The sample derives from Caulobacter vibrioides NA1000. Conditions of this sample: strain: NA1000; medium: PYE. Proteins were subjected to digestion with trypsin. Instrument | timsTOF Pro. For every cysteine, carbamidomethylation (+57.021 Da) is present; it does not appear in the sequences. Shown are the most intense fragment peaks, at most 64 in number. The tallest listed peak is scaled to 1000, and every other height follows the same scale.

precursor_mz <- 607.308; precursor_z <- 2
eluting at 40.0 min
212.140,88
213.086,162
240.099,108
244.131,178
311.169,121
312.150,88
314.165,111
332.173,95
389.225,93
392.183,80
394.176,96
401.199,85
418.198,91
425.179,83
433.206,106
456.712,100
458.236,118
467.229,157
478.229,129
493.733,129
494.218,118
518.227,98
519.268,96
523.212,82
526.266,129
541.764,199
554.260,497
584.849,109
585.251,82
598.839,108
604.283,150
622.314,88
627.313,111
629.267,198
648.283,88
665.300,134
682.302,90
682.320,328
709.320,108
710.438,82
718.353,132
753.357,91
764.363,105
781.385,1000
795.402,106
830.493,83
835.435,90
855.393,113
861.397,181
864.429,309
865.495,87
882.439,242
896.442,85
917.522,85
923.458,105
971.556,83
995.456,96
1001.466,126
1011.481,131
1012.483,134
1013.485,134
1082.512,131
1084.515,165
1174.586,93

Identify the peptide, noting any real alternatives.
DKYFQVTEAL, probability 99%

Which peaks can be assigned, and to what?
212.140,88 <none>
213.086,162 <none>
240.099,108 <none>
244.131,178 <b2>
311.169,121 <none>
312.150,88 <none>
314.165,111 <y3-H2O>
332.173,95 <none>
389.225,93 <none>
392.183,80 <none>
394.176,96 <none>
401.199,85 <none>
418.198,91 <none>
425.179,83 <none>
433.206,106 <b7-NH3++>
456.712,100 <none>
458.236,118 <none>
467.229,157 <none>
478.229,129 <none>
493.733,129 <none>
494.218,118 <none>
518.227,98 <none>
519.268,96 <none>
523.212,82 <none>
526.266,129 <a4>
541.764,199 <b9++>
554.260,497 <b4>
584.849,109 <none>
585.251,82 <none>
598.839,108 <none>
604.283,150 <none>
622.314,88 <none>
627.313,111 <none>
629.267,198 <none>
648.283,88 <none>
665.300,134 <b5-NH3>
682.302,90 <none>
682.320,328 <b5>
709.320,108 <none>
710.438,82 <none>
718.353,132 <none>
753.357,91 <none>
764.363,105 <b6-NH3>
781.385,1000 <b6>
795.402,106 <none>
830.493,83 <none>
835.435,90 <none>
855.393,113 <none>
861.397,181 <none>
864.429,309 <b7-H2O>
865.495,87 <none>
882.439,242 <b7>
896.442,85 <none>
917.522,85 <none>
923.458,105 <none>
971.556,83 <none>
995.456,96 <none>
1001.466,126 <none>
1011.481,131 <b8>
1012.483,134 <b8 M+1>
1013.485,134 <b8 M+2>
1082.512,131 <b9>
1084.515,165 <none>
1174.586,93 <none>

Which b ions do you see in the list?
b2, b4, b5, b6, b7, b8 and b9.

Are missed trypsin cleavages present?
The count is 1, after K2.

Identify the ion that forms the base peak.
m/z 781.385 is labelled b6, which refers to the first 6 residues (DKYFQV), charge 1+.